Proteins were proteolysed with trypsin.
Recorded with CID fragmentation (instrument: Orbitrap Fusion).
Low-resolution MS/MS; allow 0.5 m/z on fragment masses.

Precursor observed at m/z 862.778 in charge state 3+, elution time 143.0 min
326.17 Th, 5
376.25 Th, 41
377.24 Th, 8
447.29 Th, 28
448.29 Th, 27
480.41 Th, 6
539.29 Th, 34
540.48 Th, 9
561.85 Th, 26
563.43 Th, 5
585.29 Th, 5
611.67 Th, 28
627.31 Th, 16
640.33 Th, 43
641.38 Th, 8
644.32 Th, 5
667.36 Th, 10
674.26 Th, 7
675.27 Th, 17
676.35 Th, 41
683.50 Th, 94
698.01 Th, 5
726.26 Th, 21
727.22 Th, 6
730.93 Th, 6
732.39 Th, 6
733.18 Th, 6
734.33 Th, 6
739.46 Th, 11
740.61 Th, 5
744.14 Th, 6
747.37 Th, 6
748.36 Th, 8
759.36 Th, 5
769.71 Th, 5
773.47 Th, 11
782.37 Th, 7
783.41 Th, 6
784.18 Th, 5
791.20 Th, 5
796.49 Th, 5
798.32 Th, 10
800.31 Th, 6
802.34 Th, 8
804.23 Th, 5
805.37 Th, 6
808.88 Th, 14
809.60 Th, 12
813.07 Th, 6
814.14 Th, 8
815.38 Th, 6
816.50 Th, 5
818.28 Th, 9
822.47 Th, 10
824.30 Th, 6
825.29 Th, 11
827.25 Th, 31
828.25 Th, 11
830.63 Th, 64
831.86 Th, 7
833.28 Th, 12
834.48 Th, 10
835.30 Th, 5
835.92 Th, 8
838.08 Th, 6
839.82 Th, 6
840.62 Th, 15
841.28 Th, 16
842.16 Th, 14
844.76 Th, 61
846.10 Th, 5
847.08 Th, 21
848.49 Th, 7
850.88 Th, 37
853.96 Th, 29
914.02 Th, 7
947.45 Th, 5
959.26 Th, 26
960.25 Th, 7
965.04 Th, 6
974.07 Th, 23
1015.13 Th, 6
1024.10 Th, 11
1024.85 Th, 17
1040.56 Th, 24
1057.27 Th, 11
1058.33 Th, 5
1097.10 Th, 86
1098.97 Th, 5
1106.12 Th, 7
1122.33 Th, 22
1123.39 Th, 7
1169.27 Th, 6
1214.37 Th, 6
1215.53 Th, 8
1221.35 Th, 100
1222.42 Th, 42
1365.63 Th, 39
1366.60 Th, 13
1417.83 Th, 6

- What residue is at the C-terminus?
  It is lysine (K).

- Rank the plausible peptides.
  (+229.16)-ISDVEGEYVPVEGDEVTYK(+229.16)
Match confidence: firm

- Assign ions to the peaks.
  y1+: 376.25
y1+ M+1: 377.24
y2+: 539.29
y2+ M+1: 540.48
b8++: 561.85
b9++: 611.67
y3+: 640.33
y3+ M+1: 641.38
b4+: 644.32
y10++: 683.50
y4+: 739.46
y4+ M+1: 740.61
b5+: 773.47
b6+: 830.63
b14-H2O++: 850.88
b7+: 959.26
b7+ M+1: 960.25
b16++: 974.07
b17++: 1024.85
y7+: 1040.56
b18-H2O++: 1097.10
b18++: 1106.12
b8+ or y18++: 1122.33
b9+: 1221.35
b9+ M+1: 1222.42
y10+: 1365.63
y10+ M+1: 1366.60
b11+: 1417.83

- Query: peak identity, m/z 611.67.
  The peak at m/z 611.67 belongs to b9++, i.e. the first 9 residues (ISDVEGEYV), charge 2+.